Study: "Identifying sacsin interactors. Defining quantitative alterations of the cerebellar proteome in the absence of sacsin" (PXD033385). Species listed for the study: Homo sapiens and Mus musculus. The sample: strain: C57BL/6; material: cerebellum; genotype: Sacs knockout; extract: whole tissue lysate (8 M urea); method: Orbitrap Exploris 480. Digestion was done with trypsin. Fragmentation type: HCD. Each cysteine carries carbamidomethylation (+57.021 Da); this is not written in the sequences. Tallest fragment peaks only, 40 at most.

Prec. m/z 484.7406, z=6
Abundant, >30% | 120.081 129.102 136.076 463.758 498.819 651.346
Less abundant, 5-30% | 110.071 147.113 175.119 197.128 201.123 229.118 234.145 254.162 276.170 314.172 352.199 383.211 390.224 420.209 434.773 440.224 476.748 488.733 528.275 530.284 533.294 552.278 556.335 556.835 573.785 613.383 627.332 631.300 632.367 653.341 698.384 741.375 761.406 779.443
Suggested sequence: RPEGFDGLGYRGGVRDDPAFGGPFHAR (probable, 90%)
PTMs: none | Theoretical neutral mass: 2902.4012 Da | Mass error: -0.4 ppm | Share of listed intensity explained: 29% | Source protein: Mitochondrial outer membrane protein SLC25A46 (Slc25a46, Q9CQS4) | Taxon: Mus musculus | Precursor neutral mass: 2902.400 Da | Order not fixed by the main ion series: R1-P2, F5-F20, F24-A26
Assigned peaks:
110.07 H immonium
120.08 F immonium
136.08 Y immonium
175.12 y1
254.16 b2
314.17 y5^2
383.21 b3
440.22 b4
530.28 y4
627.33 y5
741.38 y7